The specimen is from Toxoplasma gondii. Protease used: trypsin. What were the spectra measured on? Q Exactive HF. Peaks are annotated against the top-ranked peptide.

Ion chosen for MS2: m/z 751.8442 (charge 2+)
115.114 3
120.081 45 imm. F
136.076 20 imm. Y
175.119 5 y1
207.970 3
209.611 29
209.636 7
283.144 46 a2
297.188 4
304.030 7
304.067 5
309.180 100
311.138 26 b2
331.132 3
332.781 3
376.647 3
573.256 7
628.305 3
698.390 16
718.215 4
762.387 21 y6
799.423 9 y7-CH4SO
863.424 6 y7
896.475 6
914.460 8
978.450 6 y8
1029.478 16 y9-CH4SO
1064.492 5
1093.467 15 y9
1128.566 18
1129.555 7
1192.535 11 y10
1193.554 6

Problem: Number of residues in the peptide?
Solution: It has 12 residues.

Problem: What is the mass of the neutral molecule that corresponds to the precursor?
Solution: 1501.674 Da, i.e. (m/z − 1.00728) × 2.

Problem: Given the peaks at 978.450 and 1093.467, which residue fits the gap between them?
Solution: They sit 115.017 apart, and that matches aspartate (D) (residue mass 115.027).

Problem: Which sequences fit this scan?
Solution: FYVDDTPTELM[+15.9949]R (confidence 0.99)

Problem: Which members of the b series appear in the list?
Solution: b2.

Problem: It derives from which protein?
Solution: glutamate--tRNA ligase (TGME49_263870, S8F214), residues 409 to 420.

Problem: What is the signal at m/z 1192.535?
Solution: Peak m/z 1192.535 -> y10: the last 10 residues (VDDTPTELMR), charge 1+.